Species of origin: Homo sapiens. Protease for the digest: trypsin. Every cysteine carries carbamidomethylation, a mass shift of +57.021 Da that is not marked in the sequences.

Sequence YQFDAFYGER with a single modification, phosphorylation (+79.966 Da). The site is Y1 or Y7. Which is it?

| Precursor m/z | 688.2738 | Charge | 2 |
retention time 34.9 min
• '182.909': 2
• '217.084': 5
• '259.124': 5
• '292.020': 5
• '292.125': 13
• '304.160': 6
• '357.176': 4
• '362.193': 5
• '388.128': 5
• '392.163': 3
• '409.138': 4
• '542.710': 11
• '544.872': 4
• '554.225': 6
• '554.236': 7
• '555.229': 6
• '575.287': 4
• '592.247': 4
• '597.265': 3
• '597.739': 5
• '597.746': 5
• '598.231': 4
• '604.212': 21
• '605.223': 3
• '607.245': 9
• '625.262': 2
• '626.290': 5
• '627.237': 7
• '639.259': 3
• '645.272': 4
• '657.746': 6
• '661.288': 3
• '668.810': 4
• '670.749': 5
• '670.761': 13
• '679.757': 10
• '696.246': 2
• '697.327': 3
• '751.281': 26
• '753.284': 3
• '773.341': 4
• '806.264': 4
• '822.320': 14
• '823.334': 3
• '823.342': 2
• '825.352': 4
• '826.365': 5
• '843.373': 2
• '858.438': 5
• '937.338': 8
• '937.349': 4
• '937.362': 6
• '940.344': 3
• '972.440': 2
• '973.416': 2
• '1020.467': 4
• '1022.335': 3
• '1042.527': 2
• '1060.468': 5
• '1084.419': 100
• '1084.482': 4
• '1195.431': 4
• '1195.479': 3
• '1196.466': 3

Result: site Y7, YQFDAFY(+79.97)GER. Fits Y7, not Y1: y4 at 604.212, y5 at 751.281 and y8 at 1084.419.

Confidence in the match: 99%
Assigned peaks: b2 292.125 | y2 304.160 | y8^2 542.710 | b4 554.225 | a5 597.265 | y9-H2O^2 597.739 | y9-NH3^2 598.231 | y4 604.212 | b5-H2O 607.245 | b5 625.262 | prec-NH3^2 679.757 | y5 751.281 | y6 822.320 | y7 937.349 | y8 1084.419 | y9-NH3 1195.431